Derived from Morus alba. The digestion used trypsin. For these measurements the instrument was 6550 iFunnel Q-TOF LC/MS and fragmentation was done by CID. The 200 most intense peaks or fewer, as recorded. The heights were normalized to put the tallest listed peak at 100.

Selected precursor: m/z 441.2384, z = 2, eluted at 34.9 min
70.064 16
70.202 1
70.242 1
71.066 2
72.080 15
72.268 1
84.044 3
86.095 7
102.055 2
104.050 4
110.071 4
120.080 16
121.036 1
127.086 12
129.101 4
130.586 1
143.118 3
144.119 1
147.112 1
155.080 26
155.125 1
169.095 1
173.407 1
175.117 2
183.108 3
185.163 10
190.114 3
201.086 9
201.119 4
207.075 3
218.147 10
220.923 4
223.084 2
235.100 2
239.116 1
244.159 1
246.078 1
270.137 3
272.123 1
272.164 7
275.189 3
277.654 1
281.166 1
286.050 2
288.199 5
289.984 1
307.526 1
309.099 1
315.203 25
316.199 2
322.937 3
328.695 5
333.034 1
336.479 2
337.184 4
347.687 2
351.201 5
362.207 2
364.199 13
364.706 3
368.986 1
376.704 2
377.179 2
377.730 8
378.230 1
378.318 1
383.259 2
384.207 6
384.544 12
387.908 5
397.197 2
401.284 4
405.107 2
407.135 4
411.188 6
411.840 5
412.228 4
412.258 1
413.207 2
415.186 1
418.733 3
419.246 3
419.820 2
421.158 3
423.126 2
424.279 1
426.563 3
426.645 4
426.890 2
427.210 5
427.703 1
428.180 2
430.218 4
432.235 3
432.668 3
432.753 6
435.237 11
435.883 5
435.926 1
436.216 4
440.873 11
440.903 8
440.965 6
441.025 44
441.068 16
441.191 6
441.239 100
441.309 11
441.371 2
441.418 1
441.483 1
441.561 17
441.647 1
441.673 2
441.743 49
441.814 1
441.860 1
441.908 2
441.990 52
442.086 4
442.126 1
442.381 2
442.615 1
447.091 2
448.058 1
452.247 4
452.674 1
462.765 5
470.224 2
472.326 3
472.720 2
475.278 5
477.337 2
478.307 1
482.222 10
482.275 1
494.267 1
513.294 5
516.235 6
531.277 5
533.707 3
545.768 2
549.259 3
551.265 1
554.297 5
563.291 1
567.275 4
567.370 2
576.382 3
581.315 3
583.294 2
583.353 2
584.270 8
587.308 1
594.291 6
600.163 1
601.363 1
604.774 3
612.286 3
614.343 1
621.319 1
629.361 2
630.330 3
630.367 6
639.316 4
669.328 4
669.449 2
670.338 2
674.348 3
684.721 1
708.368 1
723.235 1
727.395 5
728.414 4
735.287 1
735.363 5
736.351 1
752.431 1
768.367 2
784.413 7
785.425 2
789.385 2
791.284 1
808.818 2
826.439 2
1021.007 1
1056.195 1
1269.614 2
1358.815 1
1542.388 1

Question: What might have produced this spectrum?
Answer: PGPVTDPAK - high

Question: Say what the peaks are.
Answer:
70.064 Imm-P
72.080 Imm-V
127.086 a2
129.101 y1-H2O
147.112 y1
155.080 b2
201.119 y2-NH3
218.147 y2
315.203 y3
351.201 b4
364.199 y7^2
413.207 y4-NH3
432.235 p-H2O^2
441.239 p^2
452.247 b5
531.277 y5
549.259 b6-H2O
567.275 b6
630.330 y6
727.395 y7
735.363 b8
784.413 y8

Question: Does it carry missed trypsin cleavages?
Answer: Missed sites: 0.

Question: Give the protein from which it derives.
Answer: Glutamine synthetase (L484_001109, W9SNP7, Morus notabilis), residues 41 to 49.

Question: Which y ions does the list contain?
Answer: y1, y2, y3, y5, y6, y7 and y8.